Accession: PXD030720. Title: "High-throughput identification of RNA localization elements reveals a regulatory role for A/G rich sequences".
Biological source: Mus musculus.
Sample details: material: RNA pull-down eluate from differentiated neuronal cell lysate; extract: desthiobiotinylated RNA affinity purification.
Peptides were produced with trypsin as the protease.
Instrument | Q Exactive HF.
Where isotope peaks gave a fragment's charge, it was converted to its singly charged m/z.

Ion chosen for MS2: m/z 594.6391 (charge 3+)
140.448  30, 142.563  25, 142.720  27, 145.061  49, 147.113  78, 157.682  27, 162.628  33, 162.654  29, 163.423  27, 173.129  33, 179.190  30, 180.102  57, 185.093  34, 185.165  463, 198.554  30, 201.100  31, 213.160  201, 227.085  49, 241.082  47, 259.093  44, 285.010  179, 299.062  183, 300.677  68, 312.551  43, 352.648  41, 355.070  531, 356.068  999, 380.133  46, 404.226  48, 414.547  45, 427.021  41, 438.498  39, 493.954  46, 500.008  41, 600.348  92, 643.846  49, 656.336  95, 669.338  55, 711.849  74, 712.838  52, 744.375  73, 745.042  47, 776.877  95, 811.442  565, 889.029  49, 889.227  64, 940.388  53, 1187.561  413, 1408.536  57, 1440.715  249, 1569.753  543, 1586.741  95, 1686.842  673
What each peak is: {"y3": 404.226, "y5": 600.348, "y5++": 300.677, "y7": 811.442, "y11++": 656.336, "y12": 1440.715, "y13": 1569.753, "b2": 213.160, "y12-H2O++": 711.849, "a2": 185.165}
Candidate sequences:
* VLEEEENKPNPVTQR (probable, 90%)
Mods: none; Elemental formula: C75H124N22O28; Calculated monoisotopic mass: 1780.8955 Da; Error: -0.0 ppm; Matched intensity: 34%; Bonds covered: 6 of 14; Source protein: 3-hydroxy-3-methylglutaryl-coenzyme A reductase (Hmgcr, Q01237); Protein positions: 241-255